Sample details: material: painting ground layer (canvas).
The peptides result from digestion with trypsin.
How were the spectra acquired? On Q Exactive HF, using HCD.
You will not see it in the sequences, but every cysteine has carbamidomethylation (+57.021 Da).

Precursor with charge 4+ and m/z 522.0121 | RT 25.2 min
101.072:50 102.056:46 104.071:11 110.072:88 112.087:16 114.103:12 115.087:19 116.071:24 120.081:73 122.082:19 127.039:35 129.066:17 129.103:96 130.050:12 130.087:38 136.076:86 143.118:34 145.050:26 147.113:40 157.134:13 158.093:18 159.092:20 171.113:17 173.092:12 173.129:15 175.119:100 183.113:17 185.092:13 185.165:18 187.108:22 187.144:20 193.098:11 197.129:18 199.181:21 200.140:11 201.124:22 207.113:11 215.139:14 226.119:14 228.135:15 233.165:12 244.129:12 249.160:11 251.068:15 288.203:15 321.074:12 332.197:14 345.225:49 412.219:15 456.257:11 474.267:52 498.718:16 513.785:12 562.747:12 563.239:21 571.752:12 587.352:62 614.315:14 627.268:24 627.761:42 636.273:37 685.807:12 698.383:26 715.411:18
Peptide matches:
  QQQ[+0.9840]HHQPQQ[+0.9840]EVQLEGLR	doubtful, 10%
  QQ[+0.9840]Q[+0.9840]HHQPQQEVQLEGLR	doubtful, 10%
  QQ[+0.9840]QHHQPQQ[+0.9840]EVQLEGLR	doubtful, 5%
  QQQ[+0.9840]HHQPQ[+0.9840]QEVQLEGLR	doubtful, 5%
Ions assigned for the first candidate: y1 175.119; imm. H 110.072; y5 587.352; y4 474.267; a1 101.072; y3 345.225; imm. E 102.056; b10-NH3(2+) 627.761; b10(2+) 636.273; y6-NH3 698.383; b10-H2O(2+) 627.268; b9-NH3(2+) 563.239; y6 715.411; y1-NH3 158.093; imm. R-NH3 112.087; b8-NH3(2+) 498.718; y2 288.203; b9-H2O(2+) 562.747; b9(2+) 571.752; b11(2+) 685.807; y4-H2O 456.257